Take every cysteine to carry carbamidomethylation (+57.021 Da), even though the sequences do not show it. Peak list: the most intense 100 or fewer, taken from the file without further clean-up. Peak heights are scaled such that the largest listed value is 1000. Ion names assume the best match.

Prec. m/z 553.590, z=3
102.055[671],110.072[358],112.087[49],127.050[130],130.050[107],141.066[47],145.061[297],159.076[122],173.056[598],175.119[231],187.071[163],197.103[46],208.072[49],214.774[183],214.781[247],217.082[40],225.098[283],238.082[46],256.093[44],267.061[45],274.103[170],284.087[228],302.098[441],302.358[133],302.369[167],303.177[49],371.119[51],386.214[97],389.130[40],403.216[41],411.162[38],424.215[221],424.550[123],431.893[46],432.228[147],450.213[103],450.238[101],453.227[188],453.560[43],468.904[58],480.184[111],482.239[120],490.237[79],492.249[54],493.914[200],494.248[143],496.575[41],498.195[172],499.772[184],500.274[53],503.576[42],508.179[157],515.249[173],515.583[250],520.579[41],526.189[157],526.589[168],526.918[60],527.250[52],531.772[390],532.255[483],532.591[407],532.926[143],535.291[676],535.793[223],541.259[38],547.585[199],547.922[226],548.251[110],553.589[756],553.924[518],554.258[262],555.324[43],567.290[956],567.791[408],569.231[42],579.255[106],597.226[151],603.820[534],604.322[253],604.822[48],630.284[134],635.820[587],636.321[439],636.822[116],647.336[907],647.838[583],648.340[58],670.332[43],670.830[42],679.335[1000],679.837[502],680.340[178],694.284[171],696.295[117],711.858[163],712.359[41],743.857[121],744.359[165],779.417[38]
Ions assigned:
y1 175.119
y2 303.177
y3 450.213
y4 579.255
y5 694.284
y7²⁺ 482.239
y8²⁺ 531.772
y9²⁺ 567.290
y10²⁺ 635.820
y11²⁺ 679.335
y11³⁺ 453.227
y12²⁺ 743.857
y13³⁺ 515.249
b2 173.056
b3 302.098
b4 389.130
b5 526.189
b6 597.226
b7 696.295
y3-CH4SO 386.214
y5-CH4SO 630.284
y7-CH4SO²⁺ 450.238
y8-CH4SO²⁺ 499.772
y9-CH4SO²⁺ 535.291
y10-CH4SO²⁺ 603.820
y11-CH4SO²⁺ 647.336
y11-H2O²⁺ 670.332
y12-CH4SO²⁺ 711.858
b3-H2O 284.087
b4-H2O 371.119
b5-H2O 508.179
a2 145.061
a3 274.103
a5 498.195
a6 569.231
precursor-CH4SO³⁺ 532.255
precursor-H2O³⁺ 547.585
precursor³⁺ 553.589
internal-GE-CO 159.076
internal-GE 187.071
internal-SH-CO 197.103
internal-ES 217.082
internal-SH 225.098
internal-GESH 411.162
imm(E) 102.055
imm(H) 110.072
imm(R-NH3) 112.087
y11³⁺ M+1 453.560
y8-CH4SO²⁺ M+1 500.274
y13³⁺ M+1 515.583
precursor-CH4SO³⁺ M+1 532.591
precursor-CH4SO³⁺ M+2 532.926
y9-CH4SO²⁺ M+1 535.793
precursor-H2O³⁺ M+1 547.922
precursor³⁺ M+1 553.924
precursor³⁺ M+2 554.258
y9²⁺ M+1 567.791
y10-CH4SO²⁺ M+1 604.322
y10-CH4SO²⁺ M+2 604.822
y10²⁺ M+1 636.321
y10²⁺ M+2 636.822
y11-CH4SO²⁺ M+1 647.838
y11-CH4SO²⁺ M+2 648.340
y11-H2O²⁺ M+1 670.830
y11²⁺ M+1 679.837
y11²⁺ M+2 680.340
y12-CH4SO²⁺ M+1 712.359
y12²⁺ M+1 744.359
Proposed peptide: DGESHAVIRDEM[Oxidation]QR [99%]
PTMs: oxidation on M12 | Chemical formula: C65H107N23O26S | Calculated monoisotopic mass: 1657.7478 Da | Matched intensity: 85% | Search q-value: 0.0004 | Protein's organism: Legionella pneumophila | Precursor neutral mass: 1657.748 Da

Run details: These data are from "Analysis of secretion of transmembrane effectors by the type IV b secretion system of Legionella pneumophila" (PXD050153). The sample was prepared from Legionella pneumophila. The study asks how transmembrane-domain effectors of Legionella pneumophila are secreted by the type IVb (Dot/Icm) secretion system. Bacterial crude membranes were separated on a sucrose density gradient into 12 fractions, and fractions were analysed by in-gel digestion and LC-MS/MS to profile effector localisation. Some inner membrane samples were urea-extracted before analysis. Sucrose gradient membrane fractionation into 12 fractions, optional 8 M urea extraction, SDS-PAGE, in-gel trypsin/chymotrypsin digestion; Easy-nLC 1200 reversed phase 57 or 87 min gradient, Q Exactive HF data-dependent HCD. Cleaved with trypsin. Spectra were acquired by HCD fragmentation.